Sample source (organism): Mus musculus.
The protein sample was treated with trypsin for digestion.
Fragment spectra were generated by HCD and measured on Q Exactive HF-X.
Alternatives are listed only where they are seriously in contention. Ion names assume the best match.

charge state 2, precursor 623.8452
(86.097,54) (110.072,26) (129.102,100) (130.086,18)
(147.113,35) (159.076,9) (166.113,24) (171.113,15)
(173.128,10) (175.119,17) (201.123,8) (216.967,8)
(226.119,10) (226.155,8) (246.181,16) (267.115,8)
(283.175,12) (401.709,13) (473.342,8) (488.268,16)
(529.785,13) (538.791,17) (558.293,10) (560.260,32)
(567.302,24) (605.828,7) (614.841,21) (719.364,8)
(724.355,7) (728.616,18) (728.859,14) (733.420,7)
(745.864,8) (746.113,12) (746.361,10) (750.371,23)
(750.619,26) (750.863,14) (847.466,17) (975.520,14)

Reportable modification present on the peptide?
No modification to report.

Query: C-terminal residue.
K (lysine).

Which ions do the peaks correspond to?
* 147.113 = y1
* 246.181 = y2
* 473.342 = y4
* 733.420 = y6
* 847.466 = y7
* 975.520 = y9
* 488.268 = y9^2
* 538.791 = y10^2
* 567.302 = y11^2
* 171.113 = b2
* 129.102 = y1-H2O
* 130.086 = y1-NH3
* 529.785 = y10-H2O^2
* 558.293 = y11-H2O^2
* 614.841 = precursor-H2O^2
* 86.097 = immonium L/I

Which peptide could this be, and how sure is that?
LGTGANMEKVVK (99%)

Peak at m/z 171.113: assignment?
mz=171.113; ion=b2; description=the first 2 residues (LG), charge 1+

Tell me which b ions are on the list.
b2.

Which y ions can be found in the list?
y1, y2, y4, y6, y7, y9, y10 and y11.

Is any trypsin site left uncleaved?
1, on the C-terminal side of K9.